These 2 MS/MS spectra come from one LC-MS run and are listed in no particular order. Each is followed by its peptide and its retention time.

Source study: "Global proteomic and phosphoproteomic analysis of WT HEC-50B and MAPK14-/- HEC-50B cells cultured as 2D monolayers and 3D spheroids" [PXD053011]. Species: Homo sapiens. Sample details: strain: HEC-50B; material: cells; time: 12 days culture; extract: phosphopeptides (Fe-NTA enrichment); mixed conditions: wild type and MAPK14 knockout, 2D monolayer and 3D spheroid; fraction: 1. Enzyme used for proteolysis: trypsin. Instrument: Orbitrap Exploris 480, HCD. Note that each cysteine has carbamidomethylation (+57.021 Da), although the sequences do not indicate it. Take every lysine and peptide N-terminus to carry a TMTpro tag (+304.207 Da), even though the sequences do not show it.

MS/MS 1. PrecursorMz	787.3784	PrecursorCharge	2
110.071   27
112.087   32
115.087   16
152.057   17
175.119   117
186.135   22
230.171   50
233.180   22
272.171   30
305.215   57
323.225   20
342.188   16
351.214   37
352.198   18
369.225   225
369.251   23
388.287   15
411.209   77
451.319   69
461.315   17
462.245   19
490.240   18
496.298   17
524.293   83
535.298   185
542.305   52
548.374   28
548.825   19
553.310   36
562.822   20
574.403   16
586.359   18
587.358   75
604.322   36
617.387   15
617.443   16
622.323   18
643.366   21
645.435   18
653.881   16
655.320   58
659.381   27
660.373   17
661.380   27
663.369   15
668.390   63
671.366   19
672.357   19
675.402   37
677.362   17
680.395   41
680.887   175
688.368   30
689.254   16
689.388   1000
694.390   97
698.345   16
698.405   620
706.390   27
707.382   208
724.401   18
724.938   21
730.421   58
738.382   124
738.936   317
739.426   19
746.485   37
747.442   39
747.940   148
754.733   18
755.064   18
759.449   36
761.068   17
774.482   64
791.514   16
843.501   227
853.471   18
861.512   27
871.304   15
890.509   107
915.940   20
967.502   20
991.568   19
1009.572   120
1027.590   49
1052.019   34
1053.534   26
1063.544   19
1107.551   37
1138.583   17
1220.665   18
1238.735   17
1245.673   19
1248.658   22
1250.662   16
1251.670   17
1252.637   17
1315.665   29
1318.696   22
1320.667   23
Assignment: LRAES(+79.97)PS(+79.97)PPR
Match confidence: confident
Runners-up: n/a
Peak identities:
| m/z | ion |
|---|---|
| 175.12 | y1 |
| 272.17 | y2 |
| 369.23 | y3 |
| 574.40 | b2 |
| 645.44 | b3 |
| 774.48 | b4 |
| 351.21 | y3-H2O |
| 352.20 | y3-NH3 |
| 535.30 | y5-H3PO4 |
| 843.50 | b5-H3PO4 |
| 462.25 | b5-H2O++ |
| 1107.55 | b7-H3PO4 |
| 617.44 | a3 |
| 746.49 | a4 |
| 738.38 | precursor-H3PO4++ |
| 112.09 | imm. R-NH3 |
| 305.22 | tag ion |
RT (min): 34.3

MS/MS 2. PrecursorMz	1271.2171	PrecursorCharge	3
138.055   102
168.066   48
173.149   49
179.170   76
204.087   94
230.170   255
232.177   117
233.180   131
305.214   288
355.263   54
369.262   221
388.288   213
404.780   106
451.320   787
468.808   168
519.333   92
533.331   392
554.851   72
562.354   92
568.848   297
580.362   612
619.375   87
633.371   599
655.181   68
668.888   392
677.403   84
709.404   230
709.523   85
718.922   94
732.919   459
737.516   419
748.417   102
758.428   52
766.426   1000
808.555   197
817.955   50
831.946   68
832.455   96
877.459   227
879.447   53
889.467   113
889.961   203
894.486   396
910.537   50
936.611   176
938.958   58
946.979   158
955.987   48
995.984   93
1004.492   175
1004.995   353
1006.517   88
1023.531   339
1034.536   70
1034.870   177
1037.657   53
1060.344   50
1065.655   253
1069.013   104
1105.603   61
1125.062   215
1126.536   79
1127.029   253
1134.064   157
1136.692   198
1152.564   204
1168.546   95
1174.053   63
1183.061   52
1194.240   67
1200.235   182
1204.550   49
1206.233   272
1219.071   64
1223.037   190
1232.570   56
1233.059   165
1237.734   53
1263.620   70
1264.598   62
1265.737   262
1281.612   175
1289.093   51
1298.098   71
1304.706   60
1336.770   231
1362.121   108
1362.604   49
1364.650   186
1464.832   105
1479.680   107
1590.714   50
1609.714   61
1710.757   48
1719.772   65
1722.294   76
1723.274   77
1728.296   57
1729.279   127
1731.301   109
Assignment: KAQEAEAQS(+79.97)EDDDEDT(+79.97)EEEQGEEK
Match confidence: confident
Runners-up: n/a
Peak identities:
| m/z | ion |
|---|---|
| 451.32 | y1 |
| 580.36 | y2 |
| 709.40 | y3 |
| 766.43 | y4 |
| 894.49 | y5 |
| 1023.53 | y6 |
| 1152.56 | y7 |
| 1281.61 | y8 |
| 737.52 | b1 |
| 369.26 | b1++ |
| 808.56 | b2 |
| 404.78 | b2++ |
| 936.61 | b3 |
| 468.81 | b3++ |
| 1065.66 | b4 |
| 533.33 | b4++ |
| 1136.69 | b5 |
| 568.85 | b5++ |
| 1265.74 | b6 |
| 633.37 | b6++ |
| 1336.77 | b7 |
| 668.89 | b7++ |
| 1464.83 | b8 |
| 732.92 | b8++ |
| 562.35 | y2-H2O |
| 748.42 | y4-H2O |
| 877.46 | y5-NH3 |
| 1364.65 | y9-H3PO4 |
| 1479.68 | y10-H3PO4 |
| 831.95 | b10-H3PO4++ |
| 889.47 | b11-H3PO4++ |
| 946.98 | b12-H3PO4++ |
| 1004.49 | b13-H3PO4++ |
| 1069.01 | b14-H3PO4++ |
| 1126.54 | b15-H3PO4++ |
| 709.52 | a1 |
| 1037.66 | a4 |
| 1237.73 | a6 |
| 305.21 | tag ion |
| 832.46 | b10-H3PO4++ isotope |
| 889.96 | b11-H3PO4++ isotope |
| 1005.00 | b13-H3PO4++ isotope |
RT (min): 36.9